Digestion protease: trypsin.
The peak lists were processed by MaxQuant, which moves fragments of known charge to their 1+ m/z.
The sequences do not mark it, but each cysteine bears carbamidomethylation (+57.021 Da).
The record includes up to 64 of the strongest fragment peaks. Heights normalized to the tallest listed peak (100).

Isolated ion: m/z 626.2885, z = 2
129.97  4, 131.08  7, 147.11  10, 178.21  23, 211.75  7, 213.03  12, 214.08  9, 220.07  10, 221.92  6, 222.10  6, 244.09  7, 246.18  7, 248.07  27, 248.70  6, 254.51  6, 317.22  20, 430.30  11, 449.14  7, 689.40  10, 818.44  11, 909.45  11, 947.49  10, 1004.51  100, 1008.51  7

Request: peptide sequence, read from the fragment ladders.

Precursor: m/z 626.2885; charge: 2+; neutral mass: 1250.562 Da.

y ladder from the C-terminus, baseline water + proton = 19.018:
y1 147.11: +128.09 = K
y2 246.18: +99.07 = V
y3 317.22: +71.04 = A
y4 430.30: +113.08 = L/I
y6 689.40: +259.10 = a gap that fits C(+57.02) + V, or M + Q (order open)
y7 818.44: +129.04 = E
y8 947.49: +129.05 = E
y9 1004.51: +57.02 = G
Delta (MH+ - last y): 247.06 = a gap that fits C(+57.02) + S (order open)

From these steps alone: [247.06]GEE[259.10]LAVK. Each L may be isoleucine.

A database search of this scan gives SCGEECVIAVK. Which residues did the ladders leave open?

Gap 247.06 -> SC[Carbamidomethyl] (247.063)
Gap 259.10 -> C[Carbamidomethyl]V (259.099)
Its calculated mass is 1250.564 Da, and the precursor gives 1250.562.

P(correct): 99%
Interpreted peaks:
y1+	147.11
y2+	246.18
y3+	317.22
y4+	430.30
y6+	689.40
y7+	818.44
y8+	947.49
y9+	1004.51
b2+	248.07
a2+	220.07